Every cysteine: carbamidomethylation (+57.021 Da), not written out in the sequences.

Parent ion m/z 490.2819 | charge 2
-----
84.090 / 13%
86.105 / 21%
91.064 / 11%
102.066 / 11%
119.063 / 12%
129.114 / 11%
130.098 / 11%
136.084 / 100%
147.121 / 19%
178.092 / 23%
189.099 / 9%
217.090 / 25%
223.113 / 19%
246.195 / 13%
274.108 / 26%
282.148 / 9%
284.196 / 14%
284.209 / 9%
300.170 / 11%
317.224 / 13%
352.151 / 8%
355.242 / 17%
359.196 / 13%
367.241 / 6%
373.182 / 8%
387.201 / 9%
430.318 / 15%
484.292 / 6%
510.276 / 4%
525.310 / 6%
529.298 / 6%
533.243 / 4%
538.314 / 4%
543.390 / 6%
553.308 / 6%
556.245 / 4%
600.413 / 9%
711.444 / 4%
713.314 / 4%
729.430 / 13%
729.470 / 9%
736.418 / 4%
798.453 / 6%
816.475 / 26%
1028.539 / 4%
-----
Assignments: y3 +AVK at 317.22, y5 +IL at 543.39, y6 +G at 600.41, y8 +SE at 816.48, y7-H2O at 711.44, a3 at 352.15
Possible peptides:
1. YSEGILAVK (0.90)
Modifications: none
Molecular formula: C45H74N10O14
Calculated monoisotopic mass: 978.5386 Da
Matched intensity: 11%
Bonds covered: 4 of 8
Stretches of unproven order: S2-E3, A7-K9

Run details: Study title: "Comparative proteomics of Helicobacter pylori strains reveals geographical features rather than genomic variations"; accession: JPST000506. Sample details: organism: Helicobacter pylori. The protease used was trypsin.